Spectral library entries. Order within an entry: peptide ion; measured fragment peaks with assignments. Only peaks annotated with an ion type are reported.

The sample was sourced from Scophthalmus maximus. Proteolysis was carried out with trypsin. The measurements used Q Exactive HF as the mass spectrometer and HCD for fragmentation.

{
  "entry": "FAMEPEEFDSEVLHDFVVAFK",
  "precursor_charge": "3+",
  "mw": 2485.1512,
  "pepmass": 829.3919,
  "mz": [120.081,129.102,147.113,191.118,219.113,227.102,233.096,261.090,294.181,332.128,350.153,356.145,365.218,451.200,464.287,479.195,618.239,710.430,825.453,826.921,891.443,955.962,962.510,1004.490,1060.011,1069.014,1075.592,1134.537,1174.663,1390.741],
  "intensity": [79,10,13,39,63,11,9,25,14,7,18,13,14,8,9,12,10,6,10,10,11,8,18,100,11,8,15,9,7,9],
  "label": ["F immonium","y1-18","y1","a2","b2","int(EP)","int(ME-28)","int(ME)","y2","int(AME)","b3","int(EPE)","y3","a4","y4","b4","int(PEEFD)","y6","y7","y14^2","y15^2","y16^2","y8","y17^2","y18-18^2","y18^2","y9","y19^2","y10","y12"]
}
Estimated confidence: confident, 99%

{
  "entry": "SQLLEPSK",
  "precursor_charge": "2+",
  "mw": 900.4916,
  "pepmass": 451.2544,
  "mz": [129.102,130.086,147.113,198.088,199.071,216.098,227.176,234.145,312.156,313.190,329.182,331.198,398.731,442.230,442.741,460.240,573.325,686.407,797.441],
  "intensity": [32,8,21,6,9,93,5,6,5,8,13,94,8,22,6,19,38,100,21],
  "label": ["y1-18","y1-17","y1","b2-18","b2-17","b2","int(LL)","y2","b3-17","y3-18","b3","y3","y7-18^2","y4-18","parent-17^2","y4","y5","y6","y7-17"]
}
Estimated confidence: confident, 99%